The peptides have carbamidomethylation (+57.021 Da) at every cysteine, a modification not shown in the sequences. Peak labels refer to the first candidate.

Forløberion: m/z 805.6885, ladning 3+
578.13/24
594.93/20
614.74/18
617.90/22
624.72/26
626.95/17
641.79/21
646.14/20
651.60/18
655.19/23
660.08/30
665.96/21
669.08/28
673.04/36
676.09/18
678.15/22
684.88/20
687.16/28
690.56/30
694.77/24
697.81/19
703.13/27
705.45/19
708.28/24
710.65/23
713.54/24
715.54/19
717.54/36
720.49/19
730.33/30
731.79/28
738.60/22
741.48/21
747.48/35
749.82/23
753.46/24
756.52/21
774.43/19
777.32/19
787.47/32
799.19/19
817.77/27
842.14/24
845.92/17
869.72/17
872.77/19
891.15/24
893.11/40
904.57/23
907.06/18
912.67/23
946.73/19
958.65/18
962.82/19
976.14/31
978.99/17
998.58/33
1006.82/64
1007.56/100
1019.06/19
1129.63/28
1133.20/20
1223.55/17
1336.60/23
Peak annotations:
1223.55 → y9+
1336.60 → y10+ +L
669.08 → y10++
893.11 → y14++
958.65 → y15++ +M
1006.82 → y16++ +P
907.06 → b16++
660.08 → y5+ or y10-H2O++
Putative peptide: SADEPMTTFVLCNECGNRWK
Posterior probability: 0.90
Modified residues: only the fixed ones; Monoisotopic mass: 2414.0453 Da; Matched intensity: 15%; Backbone bonds with an ion: 6 of 19; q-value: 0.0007; From protein: Transcription elongation factor (TCEA3, A0ABM5ERP4); Position in protein: 326-345; Taxon: Pogona vitticeps; Precursor neutral mass: 2414.044 Da

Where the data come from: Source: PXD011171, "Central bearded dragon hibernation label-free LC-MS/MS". This sample is of Pogona vitticeps origin. Peptides were produced with trypsin as the protease. Instrument used: Orbitrap Fusion Lumos. MS2 resolution: low (0.5 m/z tolerance).